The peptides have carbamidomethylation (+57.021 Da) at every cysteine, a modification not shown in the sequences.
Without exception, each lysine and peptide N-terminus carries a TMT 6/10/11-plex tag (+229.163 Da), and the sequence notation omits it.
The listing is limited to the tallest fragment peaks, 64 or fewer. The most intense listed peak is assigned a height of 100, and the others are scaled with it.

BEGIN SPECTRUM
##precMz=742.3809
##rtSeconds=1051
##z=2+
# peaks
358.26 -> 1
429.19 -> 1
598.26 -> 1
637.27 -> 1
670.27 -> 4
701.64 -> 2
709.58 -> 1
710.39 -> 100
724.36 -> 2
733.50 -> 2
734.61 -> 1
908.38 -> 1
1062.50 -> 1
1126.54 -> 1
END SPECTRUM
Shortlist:
1. QAM[Oxidation]GTIGYNQR	probable
Modifications: oxidation on M3
Chemical formula: C59[13C]4H103N18[15N]O20S
Theoretical neutral mass: 1482.7452 Da
Mass error: +1.4 ppm
Backbone bonds with an ion: 1 of 10
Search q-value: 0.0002
Source protein: DNA-directed RNA polymerase III subunit RPC2 (POLR3B, Q9NW08)
Residues: 692-702
Protein's organism: Homo sapiens
Precursor neutral mass: 1482.747 Da
Fragment assignments: 358.26: b1

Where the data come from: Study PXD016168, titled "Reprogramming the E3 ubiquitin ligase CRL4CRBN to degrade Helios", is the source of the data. The origin of the sample is Homo sapiens. Sample conditions: run type: fraction series; strain: Jurkat; material: cells; health: T-cell acute lymphoblastic leukemia cell line; time: 4 hours; tmt channels: vehicle (DMSO) x3, ALV1 1 µM, ALV2 1 µM; fraction: 7. For digestion, trypsin was used. Mass spectrometer: Orbitrap Fusion Lumos. Fragmentation method: CID. Fragment m/z values are accurate only to about 0.5.